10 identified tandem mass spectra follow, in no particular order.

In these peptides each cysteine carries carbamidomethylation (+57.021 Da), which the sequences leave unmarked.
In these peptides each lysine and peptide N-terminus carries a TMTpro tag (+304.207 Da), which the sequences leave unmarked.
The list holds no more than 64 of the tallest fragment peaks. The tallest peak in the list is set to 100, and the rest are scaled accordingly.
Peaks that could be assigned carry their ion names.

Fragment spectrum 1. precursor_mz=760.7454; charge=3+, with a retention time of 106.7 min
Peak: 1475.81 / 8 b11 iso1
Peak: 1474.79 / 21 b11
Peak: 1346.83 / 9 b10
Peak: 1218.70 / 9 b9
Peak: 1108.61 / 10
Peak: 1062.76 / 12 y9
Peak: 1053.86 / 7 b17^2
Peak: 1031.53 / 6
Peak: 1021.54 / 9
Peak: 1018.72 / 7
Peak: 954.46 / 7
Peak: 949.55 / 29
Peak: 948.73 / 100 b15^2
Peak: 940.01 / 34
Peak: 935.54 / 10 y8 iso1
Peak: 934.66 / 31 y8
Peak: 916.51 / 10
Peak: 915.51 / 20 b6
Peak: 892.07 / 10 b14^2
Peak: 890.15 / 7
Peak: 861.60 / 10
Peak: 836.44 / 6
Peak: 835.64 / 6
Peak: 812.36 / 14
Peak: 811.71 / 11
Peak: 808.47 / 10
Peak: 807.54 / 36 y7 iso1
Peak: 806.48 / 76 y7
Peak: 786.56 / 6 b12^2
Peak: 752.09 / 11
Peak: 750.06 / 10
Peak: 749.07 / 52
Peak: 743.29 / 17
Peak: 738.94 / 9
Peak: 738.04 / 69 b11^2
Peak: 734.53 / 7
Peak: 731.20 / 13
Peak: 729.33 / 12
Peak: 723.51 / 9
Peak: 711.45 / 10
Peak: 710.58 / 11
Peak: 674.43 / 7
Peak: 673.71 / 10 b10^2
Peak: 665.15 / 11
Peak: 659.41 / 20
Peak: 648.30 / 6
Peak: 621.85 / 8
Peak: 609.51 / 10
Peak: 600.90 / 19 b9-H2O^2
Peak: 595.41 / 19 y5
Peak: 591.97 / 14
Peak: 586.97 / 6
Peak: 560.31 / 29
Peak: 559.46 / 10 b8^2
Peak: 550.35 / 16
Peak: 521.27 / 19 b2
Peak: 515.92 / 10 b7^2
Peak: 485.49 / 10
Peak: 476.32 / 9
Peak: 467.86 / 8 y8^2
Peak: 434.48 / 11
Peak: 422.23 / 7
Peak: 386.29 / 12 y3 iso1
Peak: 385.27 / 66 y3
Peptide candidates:
#1 ESPPTVDSTQQPNPLPLR | 0.90
Modifications: only the fixed ones
Monoisotopic mass: 2279.2082 Da
Precursor mass error: +2.7 ppm
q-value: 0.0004
Neutral mass: 2279.214 Da

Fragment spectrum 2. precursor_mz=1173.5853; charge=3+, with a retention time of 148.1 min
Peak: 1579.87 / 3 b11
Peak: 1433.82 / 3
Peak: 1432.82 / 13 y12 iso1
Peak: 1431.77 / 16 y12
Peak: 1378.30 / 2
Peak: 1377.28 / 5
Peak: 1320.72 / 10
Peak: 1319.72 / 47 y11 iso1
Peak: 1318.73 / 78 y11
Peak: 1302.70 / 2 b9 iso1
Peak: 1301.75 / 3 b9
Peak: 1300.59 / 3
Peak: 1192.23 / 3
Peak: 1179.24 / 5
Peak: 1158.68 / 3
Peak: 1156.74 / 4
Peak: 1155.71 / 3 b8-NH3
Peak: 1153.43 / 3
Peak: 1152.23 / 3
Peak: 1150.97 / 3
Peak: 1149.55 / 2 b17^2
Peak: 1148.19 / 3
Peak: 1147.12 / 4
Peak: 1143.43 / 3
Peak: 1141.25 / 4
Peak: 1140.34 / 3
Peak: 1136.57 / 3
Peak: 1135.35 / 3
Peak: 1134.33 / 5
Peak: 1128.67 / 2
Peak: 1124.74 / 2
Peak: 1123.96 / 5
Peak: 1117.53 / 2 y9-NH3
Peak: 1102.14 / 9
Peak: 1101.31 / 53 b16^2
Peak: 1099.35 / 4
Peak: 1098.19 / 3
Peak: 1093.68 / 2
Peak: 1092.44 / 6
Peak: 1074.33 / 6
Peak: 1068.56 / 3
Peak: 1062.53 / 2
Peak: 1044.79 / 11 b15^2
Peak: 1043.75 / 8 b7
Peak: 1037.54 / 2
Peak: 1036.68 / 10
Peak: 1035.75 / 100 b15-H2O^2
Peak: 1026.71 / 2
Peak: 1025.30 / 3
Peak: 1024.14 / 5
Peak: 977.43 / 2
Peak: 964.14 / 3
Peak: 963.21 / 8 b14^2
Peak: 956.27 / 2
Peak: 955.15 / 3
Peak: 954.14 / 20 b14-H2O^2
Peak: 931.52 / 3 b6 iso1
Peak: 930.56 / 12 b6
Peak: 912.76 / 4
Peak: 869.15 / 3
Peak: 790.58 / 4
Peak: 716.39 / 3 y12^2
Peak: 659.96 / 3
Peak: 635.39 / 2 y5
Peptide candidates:
#1 IGDQLVLEEDYDETYIPSEQEILEFAR | 0.90
Modifications: only the fixed ones
Monoisotopic mass: 3517.7313 Da
Precursor mass error: +0.8 ppm
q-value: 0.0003
Neutral mass: 3517.734 Da

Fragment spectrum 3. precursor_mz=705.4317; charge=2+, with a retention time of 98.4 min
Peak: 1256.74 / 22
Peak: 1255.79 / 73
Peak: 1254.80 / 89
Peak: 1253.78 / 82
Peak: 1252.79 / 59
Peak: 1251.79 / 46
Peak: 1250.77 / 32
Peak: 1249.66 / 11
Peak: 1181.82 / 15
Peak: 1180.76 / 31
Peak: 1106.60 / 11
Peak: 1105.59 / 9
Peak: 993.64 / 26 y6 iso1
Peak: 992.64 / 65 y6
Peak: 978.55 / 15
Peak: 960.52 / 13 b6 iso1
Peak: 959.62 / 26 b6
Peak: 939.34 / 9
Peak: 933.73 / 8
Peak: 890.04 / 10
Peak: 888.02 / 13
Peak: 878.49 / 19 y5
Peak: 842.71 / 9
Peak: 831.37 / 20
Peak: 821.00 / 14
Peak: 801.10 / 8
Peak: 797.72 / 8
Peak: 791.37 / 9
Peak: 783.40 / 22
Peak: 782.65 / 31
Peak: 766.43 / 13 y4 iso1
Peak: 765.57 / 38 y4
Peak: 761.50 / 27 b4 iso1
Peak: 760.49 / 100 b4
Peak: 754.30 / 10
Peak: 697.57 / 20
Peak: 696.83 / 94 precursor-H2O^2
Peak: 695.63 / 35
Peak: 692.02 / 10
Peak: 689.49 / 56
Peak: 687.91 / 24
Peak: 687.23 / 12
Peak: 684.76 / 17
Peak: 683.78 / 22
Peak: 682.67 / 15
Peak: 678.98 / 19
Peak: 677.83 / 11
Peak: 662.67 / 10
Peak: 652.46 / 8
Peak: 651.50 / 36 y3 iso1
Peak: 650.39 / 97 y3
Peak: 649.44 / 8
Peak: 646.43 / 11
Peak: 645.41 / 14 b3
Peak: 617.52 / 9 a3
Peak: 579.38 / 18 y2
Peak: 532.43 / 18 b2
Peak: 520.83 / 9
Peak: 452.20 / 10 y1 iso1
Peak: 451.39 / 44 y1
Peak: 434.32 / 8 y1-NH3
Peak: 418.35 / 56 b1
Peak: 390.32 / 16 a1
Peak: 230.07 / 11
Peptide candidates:
#1 INLDAQK | 0.99
Modifications: only the fixed ones
Monoisotopic mass: 1408.8535 Da
Precursor mass error: -3.3 ppm
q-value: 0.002
Neutral mass: 1408.849 Da

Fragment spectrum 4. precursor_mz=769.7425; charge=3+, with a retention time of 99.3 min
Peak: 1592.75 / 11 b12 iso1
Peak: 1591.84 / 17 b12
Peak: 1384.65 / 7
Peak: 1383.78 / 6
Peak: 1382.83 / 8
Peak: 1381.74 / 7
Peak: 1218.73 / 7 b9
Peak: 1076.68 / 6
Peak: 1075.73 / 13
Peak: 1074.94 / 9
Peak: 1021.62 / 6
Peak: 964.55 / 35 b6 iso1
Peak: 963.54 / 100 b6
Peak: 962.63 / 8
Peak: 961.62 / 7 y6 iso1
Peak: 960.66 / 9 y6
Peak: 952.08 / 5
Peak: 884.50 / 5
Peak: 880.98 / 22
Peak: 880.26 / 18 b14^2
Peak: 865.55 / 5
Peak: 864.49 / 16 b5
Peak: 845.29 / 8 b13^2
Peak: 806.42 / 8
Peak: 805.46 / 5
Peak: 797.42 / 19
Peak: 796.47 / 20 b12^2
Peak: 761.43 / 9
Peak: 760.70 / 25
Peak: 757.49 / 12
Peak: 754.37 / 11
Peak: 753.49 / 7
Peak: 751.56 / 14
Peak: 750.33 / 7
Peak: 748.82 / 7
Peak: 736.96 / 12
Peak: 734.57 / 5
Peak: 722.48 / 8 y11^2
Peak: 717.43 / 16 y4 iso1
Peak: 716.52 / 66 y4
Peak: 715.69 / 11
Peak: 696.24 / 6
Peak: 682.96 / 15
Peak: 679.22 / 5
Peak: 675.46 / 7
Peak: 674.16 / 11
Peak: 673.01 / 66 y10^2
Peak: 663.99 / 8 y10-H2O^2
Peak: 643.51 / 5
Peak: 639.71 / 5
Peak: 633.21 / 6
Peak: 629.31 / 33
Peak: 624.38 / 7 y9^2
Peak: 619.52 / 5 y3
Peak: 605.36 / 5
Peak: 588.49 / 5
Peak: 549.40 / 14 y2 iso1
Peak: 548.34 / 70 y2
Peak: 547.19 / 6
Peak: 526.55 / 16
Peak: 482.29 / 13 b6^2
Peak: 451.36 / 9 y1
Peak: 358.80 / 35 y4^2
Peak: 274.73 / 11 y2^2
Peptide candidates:
#1 ICTGQVPSAEDEPAPK | 0.99
Modifications: only the fixed ones
Monoisotopic mass: 2306.2073 Da
Precursor mass error: -0.7 ppm
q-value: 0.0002
Neutral mass: 2306.206 Da

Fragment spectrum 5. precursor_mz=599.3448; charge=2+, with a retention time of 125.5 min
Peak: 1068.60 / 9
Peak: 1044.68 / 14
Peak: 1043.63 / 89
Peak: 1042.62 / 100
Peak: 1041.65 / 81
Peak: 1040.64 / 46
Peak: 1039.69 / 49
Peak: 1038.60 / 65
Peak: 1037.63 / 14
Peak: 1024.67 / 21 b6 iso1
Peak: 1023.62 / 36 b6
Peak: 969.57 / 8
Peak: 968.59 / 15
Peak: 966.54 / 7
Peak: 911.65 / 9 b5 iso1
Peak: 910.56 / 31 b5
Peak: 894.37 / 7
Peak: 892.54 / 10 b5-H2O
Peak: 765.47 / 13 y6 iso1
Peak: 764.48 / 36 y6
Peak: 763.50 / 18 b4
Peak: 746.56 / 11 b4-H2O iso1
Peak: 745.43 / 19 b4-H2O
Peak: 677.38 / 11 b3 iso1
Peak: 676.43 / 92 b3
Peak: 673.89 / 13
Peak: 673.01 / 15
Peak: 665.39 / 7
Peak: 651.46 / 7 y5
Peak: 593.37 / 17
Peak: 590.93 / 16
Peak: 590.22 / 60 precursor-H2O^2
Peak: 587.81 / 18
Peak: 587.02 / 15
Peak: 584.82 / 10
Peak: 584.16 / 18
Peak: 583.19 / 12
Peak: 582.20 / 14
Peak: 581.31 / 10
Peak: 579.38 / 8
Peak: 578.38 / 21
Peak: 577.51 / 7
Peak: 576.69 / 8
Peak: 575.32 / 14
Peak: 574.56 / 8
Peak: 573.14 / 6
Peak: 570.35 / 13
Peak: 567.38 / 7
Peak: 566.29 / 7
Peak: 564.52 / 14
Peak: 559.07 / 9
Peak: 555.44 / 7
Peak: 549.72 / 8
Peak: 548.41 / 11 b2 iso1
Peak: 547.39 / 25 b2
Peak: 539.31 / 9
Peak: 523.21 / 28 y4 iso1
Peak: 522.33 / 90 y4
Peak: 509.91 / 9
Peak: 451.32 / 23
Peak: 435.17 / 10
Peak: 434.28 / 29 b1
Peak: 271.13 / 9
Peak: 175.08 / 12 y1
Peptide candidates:
#1 ELESFLR | 0.99
Modifications: only the fixed ones
Monoisotopic mass: 1196.6726 Da
Precursor mass error: +2.1 ppm
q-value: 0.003
Neutral mass: 1196.675 Da

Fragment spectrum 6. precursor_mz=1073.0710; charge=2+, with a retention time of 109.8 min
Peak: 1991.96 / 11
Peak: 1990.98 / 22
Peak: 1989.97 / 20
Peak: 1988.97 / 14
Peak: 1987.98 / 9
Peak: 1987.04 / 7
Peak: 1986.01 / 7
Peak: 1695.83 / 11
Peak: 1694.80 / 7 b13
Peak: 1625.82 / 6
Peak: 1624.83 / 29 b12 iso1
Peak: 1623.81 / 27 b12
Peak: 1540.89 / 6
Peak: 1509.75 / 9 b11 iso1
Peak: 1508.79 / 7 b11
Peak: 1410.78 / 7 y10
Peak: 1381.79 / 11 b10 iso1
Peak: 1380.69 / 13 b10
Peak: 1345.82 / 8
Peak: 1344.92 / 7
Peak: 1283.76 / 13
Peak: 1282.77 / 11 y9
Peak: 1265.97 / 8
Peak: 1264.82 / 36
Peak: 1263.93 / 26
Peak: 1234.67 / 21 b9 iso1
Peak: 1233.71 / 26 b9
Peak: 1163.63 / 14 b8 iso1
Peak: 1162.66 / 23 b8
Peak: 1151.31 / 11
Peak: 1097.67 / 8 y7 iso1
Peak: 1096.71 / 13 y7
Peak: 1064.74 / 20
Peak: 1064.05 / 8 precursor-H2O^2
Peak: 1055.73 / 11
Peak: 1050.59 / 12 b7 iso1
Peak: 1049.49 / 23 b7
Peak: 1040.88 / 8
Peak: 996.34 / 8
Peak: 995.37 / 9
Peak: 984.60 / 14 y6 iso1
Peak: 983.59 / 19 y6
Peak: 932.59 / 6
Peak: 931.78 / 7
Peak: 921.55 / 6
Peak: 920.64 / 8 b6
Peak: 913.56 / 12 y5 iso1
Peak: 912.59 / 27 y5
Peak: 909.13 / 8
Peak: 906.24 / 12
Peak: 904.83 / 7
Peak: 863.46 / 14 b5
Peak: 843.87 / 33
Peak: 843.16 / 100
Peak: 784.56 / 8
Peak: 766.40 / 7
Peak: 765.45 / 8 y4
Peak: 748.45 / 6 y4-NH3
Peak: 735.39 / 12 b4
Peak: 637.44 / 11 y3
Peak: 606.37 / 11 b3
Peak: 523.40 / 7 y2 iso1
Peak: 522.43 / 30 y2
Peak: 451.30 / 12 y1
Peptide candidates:
#1 TAEEQGELAFQDAK | 0.99
Modifications: only the fixed ones
Monoisotopic mass: 2144.1247 Da
Precursor mass error: +1.3 ppm
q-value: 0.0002
Neutral mass: 2144.127 Da

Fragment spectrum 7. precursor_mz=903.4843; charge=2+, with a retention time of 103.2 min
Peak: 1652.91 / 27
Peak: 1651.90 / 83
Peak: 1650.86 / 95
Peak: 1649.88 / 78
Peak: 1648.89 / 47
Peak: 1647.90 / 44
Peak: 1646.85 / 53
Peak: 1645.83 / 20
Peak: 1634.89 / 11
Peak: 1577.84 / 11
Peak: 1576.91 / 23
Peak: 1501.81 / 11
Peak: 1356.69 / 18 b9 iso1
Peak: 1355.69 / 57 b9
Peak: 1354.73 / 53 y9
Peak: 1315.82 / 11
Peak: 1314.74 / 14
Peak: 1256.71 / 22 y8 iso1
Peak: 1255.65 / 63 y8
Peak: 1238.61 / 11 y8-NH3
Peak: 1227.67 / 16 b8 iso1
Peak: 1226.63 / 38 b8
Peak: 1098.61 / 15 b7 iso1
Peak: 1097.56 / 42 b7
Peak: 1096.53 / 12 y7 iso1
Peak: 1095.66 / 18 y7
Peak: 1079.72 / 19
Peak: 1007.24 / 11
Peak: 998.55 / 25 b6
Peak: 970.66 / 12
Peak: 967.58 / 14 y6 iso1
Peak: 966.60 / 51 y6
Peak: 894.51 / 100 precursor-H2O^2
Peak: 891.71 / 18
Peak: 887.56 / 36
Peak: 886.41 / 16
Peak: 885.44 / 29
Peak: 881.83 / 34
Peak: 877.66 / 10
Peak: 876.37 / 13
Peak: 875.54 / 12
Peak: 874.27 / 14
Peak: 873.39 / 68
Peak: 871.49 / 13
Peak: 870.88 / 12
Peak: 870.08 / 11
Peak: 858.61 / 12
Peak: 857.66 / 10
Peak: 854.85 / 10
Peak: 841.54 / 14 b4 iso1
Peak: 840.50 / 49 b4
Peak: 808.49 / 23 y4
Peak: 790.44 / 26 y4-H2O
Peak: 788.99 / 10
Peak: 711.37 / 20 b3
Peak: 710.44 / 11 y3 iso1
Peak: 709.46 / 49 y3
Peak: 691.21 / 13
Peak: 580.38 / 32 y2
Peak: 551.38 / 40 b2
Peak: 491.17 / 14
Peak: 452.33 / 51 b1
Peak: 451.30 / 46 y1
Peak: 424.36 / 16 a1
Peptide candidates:
#1 FVCEGTVEEK | 0.99
Modifications: only the fixed ones
Monoisotopic mass: 1804.9526 Da
Precursor mass error: +0.8 ppm
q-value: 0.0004
Neutral mass: 1804.954 Da

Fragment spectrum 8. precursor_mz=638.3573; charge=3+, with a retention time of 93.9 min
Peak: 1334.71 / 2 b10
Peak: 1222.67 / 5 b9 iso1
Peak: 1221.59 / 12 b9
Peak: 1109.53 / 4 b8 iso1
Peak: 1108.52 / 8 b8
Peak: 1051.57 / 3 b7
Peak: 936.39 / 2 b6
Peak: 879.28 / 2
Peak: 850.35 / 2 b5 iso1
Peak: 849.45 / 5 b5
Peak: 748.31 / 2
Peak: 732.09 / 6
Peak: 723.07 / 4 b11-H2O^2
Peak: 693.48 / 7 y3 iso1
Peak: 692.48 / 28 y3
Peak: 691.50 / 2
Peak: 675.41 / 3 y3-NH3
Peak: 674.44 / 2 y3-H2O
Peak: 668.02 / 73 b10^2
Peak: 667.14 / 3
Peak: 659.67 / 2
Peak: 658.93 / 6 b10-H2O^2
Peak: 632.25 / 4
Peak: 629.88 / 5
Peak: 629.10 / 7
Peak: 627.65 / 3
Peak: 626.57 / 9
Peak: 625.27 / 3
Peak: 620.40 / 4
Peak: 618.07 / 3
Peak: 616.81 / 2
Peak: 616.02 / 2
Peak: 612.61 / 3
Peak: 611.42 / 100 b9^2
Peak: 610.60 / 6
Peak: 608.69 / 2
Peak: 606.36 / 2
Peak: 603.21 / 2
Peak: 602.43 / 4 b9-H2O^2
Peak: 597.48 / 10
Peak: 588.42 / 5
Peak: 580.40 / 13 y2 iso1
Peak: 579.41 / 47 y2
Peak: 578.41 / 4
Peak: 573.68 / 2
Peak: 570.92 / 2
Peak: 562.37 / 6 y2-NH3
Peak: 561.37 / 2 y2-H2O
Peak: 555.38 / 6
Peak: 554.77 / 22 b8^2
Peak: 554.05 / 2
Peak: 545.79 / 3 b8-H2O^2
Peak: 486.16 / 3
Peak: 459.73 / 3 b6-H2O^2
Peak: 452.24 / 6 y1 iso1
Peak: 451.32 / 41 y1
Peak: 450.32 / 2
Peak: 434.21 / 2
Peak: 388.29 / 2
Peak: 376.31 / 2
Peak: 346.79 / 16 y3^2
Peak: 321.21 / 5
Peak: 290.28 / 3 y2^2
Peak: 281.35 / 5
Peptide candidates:
#1 EAQDTSDGIIQK | 0.99
Modifications: only the fixed ones
Monoisotopic mass: 1912.0399 Da
Precursor mass error: +5.3 ppm
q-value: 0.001
Neutral mass: 1912.050 Da

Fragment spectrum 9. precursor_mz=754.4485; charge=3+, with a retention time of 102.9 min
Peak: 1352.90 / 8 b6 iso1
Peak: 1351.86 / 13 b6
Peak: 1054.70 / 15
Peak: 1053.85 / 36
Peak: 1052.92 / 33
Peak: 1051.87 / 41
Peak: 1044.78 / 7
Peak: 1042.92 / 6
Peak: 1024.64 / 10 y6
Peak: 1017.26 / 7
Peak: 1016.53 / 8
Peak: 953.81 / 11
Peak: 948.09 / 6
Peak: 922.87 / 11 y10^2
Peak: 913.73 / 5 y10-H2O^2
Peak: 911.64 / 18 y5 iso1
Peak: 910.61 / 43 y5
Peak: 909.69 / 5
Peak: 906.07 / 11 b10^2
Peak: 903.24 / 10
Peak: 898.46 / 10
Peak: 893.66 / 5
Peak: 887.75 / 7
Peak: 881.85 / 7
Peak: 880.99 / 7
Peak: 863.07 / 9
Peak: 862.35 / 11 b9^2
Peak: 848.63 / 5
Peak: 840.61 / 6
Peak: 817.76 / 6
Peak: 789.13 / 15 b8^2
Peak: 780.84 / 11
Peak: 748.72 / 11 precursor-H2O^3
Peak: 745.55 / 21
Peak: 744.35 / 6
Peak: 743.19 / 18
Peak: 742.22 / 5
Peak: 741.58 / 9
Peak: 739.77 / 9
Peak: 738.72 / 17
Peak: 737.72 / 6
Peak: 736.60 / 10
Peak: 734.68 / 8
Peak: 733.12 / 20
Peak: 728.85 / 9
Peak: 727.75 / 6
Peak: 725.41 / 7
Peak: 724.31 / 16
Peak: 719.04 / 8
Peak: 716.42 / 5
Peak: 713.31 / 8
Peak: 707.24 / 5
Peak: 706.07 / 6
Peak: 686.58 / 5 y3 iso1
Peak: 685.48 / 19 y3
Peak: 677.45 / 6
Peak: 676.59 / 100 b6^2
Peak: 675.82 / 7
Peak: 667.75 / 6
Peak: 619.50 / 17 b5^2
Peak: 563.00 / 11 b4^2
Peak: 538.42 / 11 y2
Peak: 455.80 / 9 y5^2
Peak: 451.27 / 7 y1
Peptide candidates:
#1 IKNCLNPQFSK | 0.99
Modifications: only the fixed ones
Monoisotopic mass: 2260.3183 Da
Precursor mass error: +2.4 ppm
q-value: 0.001
Neutral mass: 2260.324 Da

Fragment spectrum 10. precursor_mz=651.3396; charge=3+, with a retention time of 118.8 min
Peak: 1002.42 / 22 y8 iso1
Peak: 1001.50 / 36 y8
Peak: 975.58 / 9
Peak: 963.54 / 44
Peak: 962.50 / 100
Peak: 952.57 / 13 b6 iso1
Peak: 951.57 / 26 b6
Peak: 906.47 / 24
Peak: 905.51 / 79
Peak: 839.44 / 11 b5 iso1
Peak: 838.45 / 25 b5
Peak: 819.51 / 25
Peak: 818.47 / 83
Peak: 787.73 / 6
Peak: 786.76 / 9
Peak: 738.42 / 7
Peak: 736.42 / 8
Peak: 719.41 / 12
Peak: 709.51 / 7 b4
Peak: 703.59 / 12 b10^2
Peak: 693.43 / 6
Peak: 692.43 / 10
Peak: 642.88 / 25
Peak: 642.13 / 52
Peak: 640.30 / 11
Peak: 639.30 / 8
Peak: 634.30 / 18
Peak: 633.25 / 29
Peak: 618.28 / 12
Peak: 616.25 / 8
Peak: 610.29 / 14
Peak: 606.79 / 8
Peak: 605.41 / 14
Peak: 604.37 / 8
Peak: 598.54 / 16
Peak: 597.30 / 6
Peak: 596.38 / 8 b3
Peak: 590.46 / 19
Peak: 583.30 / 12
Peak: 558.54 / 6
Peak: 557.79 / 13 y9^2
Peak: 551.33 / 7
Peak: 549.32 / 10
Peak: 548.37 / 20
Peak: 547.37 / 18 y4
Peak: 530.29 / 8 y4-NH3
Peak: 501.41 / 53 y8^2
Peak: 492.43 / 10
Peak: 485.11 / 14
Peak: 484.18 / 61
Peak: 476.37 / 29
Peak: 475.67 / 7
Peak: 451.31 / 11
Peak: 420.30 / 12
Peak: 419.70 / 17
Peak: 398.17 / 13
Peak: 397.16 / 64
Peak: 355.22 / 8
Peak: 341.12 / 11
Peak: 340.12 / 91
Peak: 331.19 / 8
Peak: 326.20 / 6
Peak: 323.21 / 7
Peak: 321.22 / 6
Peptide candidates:
#1 GYAIELPEDIEENR | 0.90
Modifications: only the fixed ones
Monoisotopic mass: 1950.9859 Da
Precursor mass error: +5.7 ppm
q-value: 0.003
Neutral mass: 1950.997 Da

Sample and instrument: Source species: Homo sapiens. Recorded for this sample: strain: HEK293A; material: cells; extract: streptavidin pulldown of biotinylated proteins; multiplexed conditions: Galphaq(Q209L)-TurboID, Galphaq(wild type)-TurboID, TurboID-CaaX control. The protease here was trypsin. Precursors were fragmented using CID; instrument: Orbitrap Fusion. Fragment tolerance: 0.5 m/z.